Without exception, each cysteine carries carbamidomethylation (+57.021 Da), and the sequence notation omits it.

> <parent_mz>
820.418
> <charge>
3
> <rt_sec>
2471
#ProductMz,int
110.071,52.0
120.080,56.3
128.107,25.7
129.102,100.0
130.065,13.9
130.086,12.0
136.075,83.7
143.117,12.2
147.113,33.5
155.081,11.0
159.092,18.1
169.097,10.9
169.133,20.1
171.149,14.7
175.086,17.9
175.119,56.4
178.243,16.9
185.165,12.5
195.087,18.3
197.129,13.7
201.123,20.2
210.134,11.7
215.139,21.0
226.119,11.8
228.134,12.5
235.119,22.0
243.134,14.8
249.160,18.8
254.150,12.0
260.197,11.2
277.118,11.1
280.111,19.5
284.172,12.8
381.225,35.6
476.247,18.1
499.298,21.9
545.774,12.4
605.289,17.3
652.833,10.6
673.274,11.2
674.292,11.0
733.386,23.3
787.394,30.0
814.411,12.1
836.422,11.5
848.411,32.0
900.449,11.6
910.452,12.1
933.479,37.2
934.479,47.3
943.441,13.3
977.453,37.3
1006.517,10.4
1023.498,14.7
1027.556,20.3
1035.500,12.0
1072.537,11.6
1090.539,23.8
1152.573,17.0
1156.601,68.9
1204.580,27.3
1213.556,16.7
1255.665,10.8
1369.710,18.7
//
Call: unknown

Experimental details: Material from Prevotella intermedia ATCC 25611 = DSM 20706 was analysed. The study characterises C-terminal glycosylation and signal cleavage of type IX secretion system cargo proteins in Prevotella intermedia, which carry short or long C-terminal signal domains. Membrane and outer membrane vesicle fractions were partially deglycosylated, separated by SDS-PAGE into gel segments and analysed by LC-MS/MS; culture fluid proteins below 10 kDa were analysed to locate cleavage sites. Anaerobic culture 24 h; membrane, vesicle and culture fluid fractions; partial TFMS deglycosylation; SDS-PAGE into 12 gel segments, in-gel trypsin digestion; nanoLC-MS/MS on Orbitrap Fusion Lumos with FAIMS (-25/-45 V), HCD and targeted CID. Sample conditions: strain: ATCC 25611; medium: brain-heart infusion and tryptic soy broth with hemin, vitamin K and cysteine; time: 24 h growth. The digesting enzyme was trypsin. Acquired on Orbitrap Fusion Lumos.